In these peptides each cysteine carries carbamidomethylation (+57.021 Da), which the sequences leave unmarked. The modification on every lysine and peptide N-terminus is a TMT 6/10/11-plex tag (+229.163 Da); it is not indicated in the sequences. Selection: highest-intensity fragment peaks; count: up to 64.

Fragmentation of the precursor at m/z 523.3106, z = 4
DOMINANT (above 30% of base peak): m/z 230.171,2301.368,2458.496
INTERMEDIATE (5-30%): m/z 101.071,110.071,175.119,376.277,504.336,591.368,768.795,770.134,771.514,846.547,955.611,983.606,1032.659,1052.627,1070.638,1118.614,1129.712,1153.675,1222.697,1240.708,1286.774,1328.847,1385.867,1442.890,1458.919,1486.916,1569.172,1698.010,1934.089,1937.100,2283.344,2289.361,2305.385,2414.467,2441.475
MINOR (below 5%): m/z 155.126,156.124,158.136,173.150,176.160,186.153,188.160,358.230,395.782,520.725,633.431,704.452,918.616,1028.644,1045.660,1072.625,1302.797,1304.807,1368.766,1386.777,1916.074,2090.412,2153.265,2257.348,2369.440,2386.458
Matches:
- TKASHSTSQLSQK, 0.99
Modifications: only the fixed ones | Formula: C81[13C]12H159N22[15N]3O28 | Error: +1.6 ppm | Bonds covered: 7 of 12 | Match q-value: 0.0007
Annotation:
imm Q	101.071
imm H	110.071
cleaved tag	230.171
y1+	376.277
y2+	504.336
y3+	591.368
y4+	704.452
b4+	846.547
a5+	955.611
b5+	983.606
b6-H2O+	1052.627
b6+	1070.638
b7-H2O+	1153.675
b8-H2O+	1240.708
b9-H2O+	1368.766
b9+	1386.777

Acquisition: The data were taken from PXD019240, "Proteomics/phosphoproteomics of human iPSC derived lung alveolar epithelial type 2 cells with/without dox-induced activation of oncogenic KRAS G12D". Biological source: Homo sapiens. Protease used: trypsin. MS used: Q Exactive HF-X. Fragment m/z values are singly charged equivalents where a charge could be assigned, and as recorded otherwise.